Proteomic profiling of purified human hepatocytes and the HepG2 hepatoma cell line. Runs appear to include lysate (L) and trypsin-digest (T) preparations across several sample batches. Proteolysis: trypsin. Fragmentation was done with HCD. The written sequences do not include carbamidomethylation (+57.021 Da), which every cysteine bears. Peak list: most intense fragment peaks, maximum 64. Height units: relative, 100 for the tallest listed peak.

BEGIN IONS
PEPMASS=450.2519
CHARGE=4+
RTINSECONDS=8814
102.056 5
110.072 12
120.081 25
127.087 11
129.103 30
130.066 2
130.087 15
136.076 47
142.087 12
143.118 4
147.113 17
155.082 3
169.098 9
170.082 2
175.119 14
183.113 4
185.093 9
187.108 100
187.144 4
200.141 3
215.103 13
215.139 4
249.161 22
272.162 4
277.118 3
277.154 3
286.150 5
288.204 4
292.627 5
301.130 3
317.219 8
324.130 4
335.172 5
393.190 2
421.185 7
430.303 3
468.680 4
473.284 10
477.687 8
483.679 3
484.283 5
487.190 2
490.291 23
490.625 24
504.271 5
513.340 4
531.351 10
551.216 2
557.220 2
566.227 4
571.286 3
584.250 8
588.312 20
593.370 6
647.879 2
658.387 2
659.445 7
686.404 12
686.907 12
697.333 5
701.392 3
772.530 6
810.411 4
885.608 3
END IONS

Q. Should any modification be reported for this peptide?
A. No reportable modification.

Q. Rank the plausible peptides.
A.
* DVDPGEHYILKTLGIK: 0.99

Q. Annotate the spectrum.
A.
m/z 147.113: y1
m/z 317.219: y3
m/z 430.303: y4
m/z 531.351: y5
m/z 659.445: y6
m/z 772.530: y7
m/z 885.608: y8
m/z 593.370: y10++
m/z 686.404: y12++
m/z 490.291: y13+++
m/z 215.103: b2
m/z 129.103: y1-H2O
m/z 130.087: y1-NH3
m/z 513.340: y5-H2O
m/z 187.108: a2
m/z 127.087: int. PG-CO
m/z 155.082: int. PG
m/z 187.144: int. TL-CO
m/z 215.139: int. TL
m/z 249.161: int. YI-CO
m/z 272.162: int. TLG
m/z 277.154: int. YI
m/z 301.130: int. HY
m/z 324.130: int. GEH
m/z 421.185: int. PGEH
m/z 584.250: int. PGEHY
m/z 697.333: int. PGEHYI
m/z 102.056: imm(E)
m/z 110.072: imm(H)
m/z 136.076: imm(Y)
m/z 490.625: y13+++ 13C
m/z 686.907: y12++ 13C

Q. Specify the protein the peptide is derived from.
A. Arginase-1 (ARG1, P05089), residues 181 to 196.

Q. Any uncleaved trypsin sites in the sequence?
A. Yes; the enzyme missed 1, after K11.